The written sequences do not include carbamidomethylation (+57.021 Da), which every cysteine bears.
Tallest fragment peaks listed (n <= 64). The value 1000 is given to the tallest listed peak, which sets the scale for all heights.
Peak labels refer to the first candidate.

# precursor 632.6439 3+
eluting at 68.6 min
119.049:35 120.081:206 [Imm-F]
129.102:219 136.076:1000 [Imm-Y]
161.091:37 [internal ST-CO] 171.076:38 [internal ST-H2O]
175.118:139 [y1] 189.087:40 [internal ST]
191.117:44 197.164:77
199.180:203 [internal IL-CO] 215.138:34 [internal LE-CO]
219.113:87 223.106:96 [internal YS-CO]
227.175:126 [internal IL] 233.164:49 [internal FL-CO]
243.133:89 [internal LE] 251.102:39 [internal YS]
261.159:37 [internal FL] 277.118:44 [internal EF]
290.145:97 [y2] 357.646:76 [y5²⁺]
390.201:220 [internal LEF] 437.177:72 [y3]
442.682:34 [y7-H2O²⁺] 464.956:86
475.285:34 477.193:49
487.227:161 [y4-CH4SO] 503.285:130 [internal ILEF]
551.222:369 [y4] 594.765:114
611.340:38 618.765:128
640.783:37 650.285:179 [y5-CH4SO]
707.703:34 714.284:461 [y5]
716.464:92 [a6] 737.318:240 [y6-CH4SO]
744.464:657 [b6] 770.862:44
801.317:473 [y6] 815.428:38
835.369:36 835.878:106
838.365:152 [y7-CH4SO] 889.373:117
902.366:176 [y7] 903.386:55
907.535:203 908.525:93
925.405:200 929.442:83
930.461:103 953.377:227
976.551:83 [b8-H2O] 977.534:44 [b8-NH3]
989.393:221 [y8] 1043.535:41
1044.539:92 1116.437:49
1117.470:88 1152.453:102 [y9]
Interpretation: KILEFLYSTSYNM(ox)DR (confidence 99%)
Modifications: oxidation on M13
Calculated monoisotopic mass: 1894.9135 Da
Precursor mass error: -1.9 ppm
Share of listed intensity explained: 71%

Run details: In terms of species, the sample is from Homo sapiens. Protein digestion was performed with trypsin. The peptide ions were fragmented by HCD.